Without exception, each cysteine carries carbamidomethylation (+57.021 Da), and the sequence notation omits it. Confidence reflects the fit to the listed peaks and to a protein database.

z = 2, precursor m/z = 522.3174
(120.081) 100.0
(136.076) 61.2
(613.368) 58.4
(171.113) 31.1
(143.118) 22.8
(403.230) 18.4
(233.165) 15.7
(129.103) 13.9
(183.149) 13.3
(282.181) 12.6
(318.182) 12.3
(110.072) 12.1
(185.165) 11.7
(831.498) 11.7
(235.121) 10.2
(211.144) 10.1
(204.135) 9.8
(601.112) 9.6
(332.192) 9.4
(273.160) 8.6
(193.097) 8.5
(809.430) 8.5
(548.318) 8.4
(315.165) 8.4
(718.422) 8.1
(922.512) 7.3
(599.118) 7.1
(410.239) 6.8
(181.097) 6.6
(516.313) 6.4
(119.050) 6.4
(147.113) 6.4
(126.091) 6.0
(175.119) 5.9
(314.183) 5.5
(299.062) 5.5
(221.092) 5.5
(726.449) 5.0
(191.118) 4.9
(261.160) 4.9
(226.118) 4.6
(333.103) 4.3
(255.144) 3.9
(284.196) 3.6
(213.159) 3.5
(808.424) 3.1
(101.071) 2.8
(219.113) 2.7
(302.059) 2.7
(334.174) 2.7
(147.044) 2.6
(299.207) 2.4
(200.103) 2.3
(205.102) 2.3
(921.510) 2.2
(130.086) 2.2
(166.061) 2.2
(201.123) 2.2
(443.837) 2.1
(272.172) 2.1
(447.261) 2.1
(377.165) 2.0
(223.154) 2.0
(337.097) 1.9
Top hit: VAFLPLAQGK
Certainty: near certain
Share of listed intensity explained: 59%; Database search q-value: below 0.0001; Source protein: Flagellar biosynthetic protein FliO (FUT82_15840, A0A0B7H2Y1); Location: 115-124; Precursor neutral mass: 1042.620 Da; Order not shown by the fragments: V1-A2
Fragment assignments: 147.113 = y1 | 204.135 = y2 | 332.192 = y3 | 403.230 = y4 | 516.313 = y5 | 613.368 = y6 | 726.449 = y7 | 171.113 = b2 | 318.182 = b3 | 129.103 = y1-H2O | 130.086 = y1-NH3 | 314.183 = y3-H2O | 315.165 = y3-NH3 | 143.118 = a2 | 183.149 = int LP-CO | 191.118 = int AF-CO | 200.103 = int AQ | 211.144 = int LP | 219.113 = int AF | 233.165 = int FL-CO | 261.160 = int FL | 282.181 = int PLA | 410.239 = int PLAQ | 101.071 = imm(Q) | 120.081 = imm(F)

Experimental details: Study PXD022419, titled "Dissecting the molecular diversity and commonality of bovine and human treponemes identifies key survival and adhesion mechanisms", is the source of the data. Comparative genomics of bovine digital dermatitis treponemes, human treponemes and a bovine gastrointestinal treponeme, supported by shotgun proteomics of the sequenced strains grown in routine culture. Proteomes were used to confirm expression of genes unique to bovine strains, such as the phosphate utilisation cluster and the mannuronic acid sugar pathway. Recorded for this sample: material: cell pellet. The proteins had been digested by trypsin. The instrument used was Q Exactive.